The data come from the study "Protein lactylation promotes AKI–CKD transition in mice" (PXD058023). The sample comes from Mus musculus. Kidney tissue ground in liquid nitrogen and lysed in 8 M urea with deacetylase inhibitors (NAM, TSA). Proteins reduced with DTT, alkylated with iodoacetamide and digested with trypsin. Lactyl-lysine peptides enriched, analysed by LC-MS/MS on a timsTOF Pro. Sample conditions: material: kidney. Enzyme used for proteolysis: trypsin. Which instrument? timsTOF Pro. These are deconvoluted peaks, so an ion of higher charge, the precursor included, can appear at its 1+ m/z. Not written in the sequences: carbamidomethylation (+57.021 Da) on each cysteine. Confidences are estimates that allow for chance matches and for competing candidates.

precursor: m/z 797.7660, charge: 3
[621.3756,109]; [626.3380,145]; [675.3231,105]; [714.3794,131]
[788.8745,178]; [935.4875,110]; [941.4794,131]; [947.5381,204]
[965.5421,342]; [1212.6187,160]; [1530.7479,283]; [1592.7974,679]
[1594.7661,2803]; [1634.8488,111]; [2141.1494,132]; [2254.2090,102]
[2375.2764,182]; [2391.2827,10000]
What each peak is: 626.3380 y6, 935.4875 y18^2, 2141.1494 y20 +GK[+86.0368], 714.3794 y20^3, 2254.2090 y21 +I, 621.3756 b5, 965.5421 b9, 1212.6187 y11-H2O, 947.5381 b9-H2O, 1634.8488 b15-H2O, 2391.2827 parent
Sequence: HIGK[+86.0368]VASSVPVENFTIHGGLSR
Confidence: toss-up
Other possibilities: nothing close
Precursor neutral mass: 2390.276 Da